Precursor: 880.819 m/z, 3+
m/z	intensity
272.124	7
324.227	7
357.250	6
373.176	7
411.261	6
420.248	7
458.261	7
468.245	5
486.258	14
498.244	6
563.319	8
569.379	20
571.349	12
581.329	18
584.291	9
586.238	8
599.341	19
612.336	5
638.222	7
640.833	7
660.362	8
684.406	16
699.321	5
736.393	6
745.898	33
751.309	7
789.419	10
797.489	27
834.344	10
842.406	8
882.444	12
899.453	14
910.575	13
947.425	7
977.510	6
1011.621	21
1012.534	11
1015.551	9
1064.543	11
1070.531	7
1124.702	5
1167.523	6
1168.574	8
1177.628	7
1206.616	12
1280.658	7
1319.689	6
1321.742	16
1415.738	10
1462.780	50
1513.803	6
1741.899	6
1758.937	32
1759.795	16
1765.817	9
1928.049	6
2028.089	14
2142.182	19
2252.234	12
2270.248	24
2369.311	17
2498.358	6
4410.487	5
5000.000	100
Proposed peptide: AAEVQLTVEHQLPVLLYESYPIK
Match probability: 0.80
Competing matches: AAEVQLSIEHQLPVLLYESYPIK - 0.15
More than one sequence is compatible with the scan.
Identified fragments for the first candidate:
* 357.250 = y_3 +PIK
* 736.393 = y_6 +ESY
* 899.453 = y_7 +Y
* 1012.534 = y_8 +L
* 563.319 = y_9++ +L
* 1321.742 = y_11 +PV
* 1928.049 = y_16
* 2142.182 = y_18 +LT
* 2270.248 = y_19 +Q
* 2369.311 = y_20 +V
* 2498.358 = y_21 +E
* 272.124 = b_3 +AAE
* 612.336 = b_6 +VQL
* 1206.616 = b_11
* 1319.689 = b_12 +L
* 660.362 = b_12++
* 2252.234 = y_19-H2O

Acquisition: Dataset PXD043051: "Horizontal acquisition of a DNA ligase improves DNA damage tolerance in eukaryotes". Sample: Adineta vaga. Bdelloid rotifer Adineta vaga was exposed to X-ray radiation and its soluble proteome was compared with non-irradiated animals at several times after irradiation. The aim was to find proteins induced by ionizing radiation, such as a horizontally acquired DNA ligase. Sample details: material: whole animal soluble protein extract. Proteolytic enzyme: trypsin. Source instrument: timsTOF Pro.